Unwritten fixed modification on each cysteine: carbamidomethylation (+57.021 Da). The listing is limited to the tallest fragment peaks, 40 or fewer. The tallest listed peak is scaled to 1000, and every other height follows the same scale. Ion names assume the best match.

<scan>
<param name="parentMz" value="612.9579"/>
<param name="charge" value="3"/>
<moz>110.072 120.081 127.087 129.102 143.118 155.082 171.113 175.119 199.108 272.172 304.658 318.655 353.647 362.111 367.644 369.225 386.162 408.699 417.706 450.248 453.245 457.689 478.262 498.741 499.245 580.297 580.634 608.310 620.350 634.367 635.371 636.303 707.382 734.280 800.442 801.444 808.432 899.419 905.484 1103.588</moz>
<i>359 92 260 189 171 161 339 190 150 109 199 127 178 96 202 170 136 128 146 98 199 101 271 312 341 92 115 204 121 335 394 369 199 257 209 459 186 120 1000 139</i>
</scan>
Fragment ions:
y8	905.484
b5-H3PO4	636.303
H immonium	110.072
b4-H3PO4	499.245
internal GL	171.113
b5	734.280
b5++	367.644
y6	707.382
y8++	453.245
y1	175.119
y7	808.432
internal GL-CO	143.118
internal PT	199.108
b7-H3PO4++	417.706
y10	1103.588
b3-H3PO4	386.162
b5-H3PO4++	318.655
y5	620.350
precursor-H3PO4+++ M+1	580.634
b7-H2O++	457.689
y3	450.248
F immonium	120.081
precursor-H3PO4+++	580.297
Peptide matches:
  RCS(ph)LHPTPTSGLFQR | 99%
PTMs: phosphorylation on S3
Elemental formula: C75H122N25O25PS
Matched intensity: 57%
Residues the ladder does not order: R1-H5, P6-T7, G11-L12, F13-Q14

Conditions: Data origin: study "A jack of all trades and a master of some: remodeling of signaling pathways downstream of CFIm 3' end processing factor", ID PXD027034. The specimen is from Homo sapiens. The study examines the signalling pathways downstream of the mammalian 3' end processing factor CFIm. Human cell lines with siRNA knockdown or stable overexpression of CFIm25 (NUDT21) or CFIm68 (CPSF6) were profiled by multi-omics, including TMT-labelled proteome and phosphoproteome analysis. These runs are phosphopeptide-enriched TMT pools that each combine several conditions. Sample conditions: material: cultured cells (cell line). Instrument for these spectra: Q Exactive HF.